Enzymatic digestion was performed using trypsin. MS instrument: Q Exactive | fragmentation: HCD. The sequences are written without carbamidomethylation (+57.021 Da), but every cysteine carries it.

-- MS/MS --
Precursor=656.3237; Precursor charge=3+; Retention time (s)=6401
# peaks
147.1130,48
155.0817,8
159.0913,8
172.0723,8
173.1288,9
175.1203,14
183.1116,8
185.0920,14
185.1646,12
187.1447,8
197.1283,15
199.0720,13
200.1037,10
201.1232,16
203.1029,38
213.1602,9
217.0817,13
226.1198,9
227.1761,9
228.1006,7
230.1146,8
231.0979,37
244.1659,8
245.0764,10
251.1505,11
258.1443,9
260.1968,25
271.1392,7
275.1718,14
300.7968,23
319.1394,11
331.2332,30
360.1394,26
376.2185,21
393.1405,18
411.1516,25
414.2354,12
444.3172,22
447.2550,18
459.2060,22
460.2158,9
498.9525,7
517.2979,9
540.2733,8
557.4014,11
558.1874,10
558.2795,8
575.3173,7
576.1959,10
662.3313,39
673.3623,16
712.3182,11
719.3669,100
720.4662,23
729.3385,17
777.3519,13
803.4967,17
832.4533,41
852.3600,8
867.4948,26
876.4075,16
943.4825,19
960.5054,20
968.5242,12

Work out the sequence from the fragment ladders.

The 3+ precursor at m/z 656.3237 corresponds to a neutral mass of 1965.949 Da.

y ladder, read from the C-terminal end, beginning with water plus a proton (19.018):
y1 147.1130: +128.0952 = K
y2 275.1718: +128.0588 = Q
y3 376.2185: +101.0467 = T
y4 447.2550: +71.0365 = A
y5 575.3173: +128.0623 = Q
y7 719.3669: +144.0496 = a gap that may be G + S (this step gives no order)
y8 832.4533: +113.0864 = L/I
y9 960.5054: +128.0521 = Q
Gap between the last y ion and the whole peptide (MH+): 1006.45 = unidentified residues

Start at 1.007 (a proton) and follow the b series from the N-terminus:
b2 231.0979: +230.0906 = a gap that may be E + T, or M + V (this step gives no order)
b3 360.1394: +129.0415 = E
b4 459.2060: +99.0666 = V
b5 558.2795: +99.0735 = V
b7 729.3385: +171.0590 = a gap that may be G + N (this step gives no order)
b8 876.4075: +147.0690 = F

Across the two ladders, b 876.4075 to the complement of y 960.5054: 131.05 = M

So far the sequence reads <230.0906>EVV<171.0590>FMQL<144.0496>QATQK, with masses in place of the unread parts. I and L are not distinguished.

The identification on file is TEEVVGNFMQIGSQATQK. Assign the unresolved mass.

The gap of 230.0906 is TE, calculated 230.090.
The gap of 171.0590 is GN, calculated 171.064.
The gap of 144.0496 is GS, calculated 144.053.
The whole peptide comes to 1965.947 Da, against 1965.949 measured.

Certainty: 99%
Peak identities: y1+ at 147.1130 | int GN at 172.0723 | int QA at 200.1037 | a2+ at 203.1029 | int TQ at 230.1146 | b2+ at 231.0979 | y2-NH3+ at 258.1443 | int VGN at 271.1392 | y2+ at 275.1718 | int GNF at 319.1394 | b3+ at 360.1394 | y3+ at 376.2185 | y4+ at 447.2550 | b4+ at 459.2060 | b5-H2O+ at 540.2733 | b5+ at 558.2795 | y5+ at 575.3173 | b7-NH3+ at 712.3182 | y7+ at 719.3669 | b7+ at 729.3385 | y8+ at 832.4533 | b8+ at 876.4075 | y9-NH3+ at 943.4825 | y9+ at 960.5054